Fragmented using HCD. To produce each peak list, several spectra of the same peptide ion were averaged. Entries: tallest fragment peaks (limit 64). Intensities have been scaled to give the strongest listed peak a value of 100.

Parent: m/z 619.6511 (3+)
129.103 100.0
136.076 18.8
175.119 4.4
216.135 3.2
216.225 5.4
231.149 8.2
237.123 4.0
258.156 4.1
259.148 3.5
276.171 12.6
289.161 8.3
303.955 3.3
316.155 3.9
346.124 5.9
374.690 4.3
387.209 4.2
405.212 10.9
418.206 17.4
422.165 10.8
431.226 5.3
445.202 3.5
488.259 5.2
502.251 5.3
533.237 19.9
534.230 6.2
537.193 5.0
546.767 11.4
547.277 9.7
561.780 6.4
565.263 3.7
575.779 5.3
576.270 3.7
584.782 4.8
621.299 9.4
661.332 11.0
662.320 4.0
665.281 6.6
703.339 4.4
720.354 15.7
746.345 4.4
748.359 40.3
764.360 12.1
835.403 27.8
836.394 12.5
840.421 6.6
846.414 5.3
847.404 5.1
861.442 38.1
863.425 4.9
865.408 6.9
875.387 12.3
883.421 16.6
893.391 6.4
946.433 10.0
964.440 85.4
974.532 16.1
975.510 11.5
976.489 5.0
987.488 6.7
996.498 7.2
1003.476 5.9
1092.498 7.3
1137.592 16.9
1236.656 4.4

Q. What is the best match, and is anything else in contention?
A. KFESEVYILSKDEGGR
Conf.: 99%

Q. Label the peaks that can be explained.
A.
mz,ion
136.076,Y immonium
175.119,y1
216.135,internal-SK
258.156,b2-H2O
259.148,b2-NH3
276.171,b2
289.161,y3
316.155,internal-SEV
346.124,internal-ESE
374.690,y7(2+)
387.209,b3-H2O
405.212,b3
418.206,y4
431.226,y8(2+)
533.237,y5
621.299,b5
661.332,y6
703.339,b6-NH3
720.354,b6
748.359,y7
861.442,y8
865.408,b7-H2O
883.421,b7
974.532,y9
996.498,b8
1137.592,y10
1236.656,y11

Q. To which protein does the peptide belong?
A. Elongation factor Tu 2 (tufB, P0CE48), residues 304 to 319 (not unique: other genes encoding it, 1).